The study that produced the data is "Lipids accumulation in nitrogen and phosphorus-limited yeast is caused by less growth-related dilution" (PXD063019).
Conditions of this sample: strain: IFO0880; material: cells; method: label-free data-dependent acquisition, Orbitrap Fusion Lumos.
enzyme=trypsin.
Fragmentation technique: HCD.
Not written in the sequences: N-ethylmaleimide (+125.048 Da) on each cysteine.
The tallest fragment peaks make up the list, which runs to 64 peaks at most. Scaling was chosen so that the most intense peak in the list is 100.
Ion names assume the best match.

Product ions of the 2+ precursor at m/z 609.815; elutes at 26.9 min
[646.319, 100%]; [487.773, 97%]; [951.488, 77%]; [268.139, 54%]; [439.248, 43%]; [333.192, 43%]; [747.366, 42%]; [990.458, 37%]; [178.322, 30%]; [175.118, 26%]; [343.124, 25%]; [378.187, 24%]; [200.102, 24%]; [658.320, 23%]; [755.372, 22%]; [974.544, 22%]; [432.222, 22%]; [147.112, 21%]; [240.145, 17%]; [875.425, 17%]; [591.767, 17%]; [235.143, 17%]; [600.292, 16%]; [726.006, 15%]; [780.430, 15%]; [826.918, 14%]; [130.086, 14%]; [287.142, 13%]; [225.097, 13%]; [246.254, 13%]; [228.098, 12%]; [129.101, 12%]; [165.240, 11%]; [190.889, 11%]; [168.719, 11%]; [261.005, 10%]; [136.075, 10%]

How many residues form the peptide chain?
Residue count: 11.

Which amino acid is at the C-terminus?
Arginine, i.e. R.

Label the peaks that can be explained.
175.118 y1 +R, 432.222 y4 +AGE, 658.320 y6 +PE, 755.372 y7 +P, 378.187 y7++, 951.488 y9 +PV, 268.139 b2 +[Gln->pyro-Glu]-QR, 240.145 a2

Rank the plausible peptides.
[Gln->pyro-Glu]-QRPVPPEAGER
Certainty: 99%
Not ruled out: -

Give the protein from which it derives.
Cell division control protein 42 (FGENESH: predicted gene_7.353, A0A061BLP8, Rhodotorula toruloides), residues 134 to 144.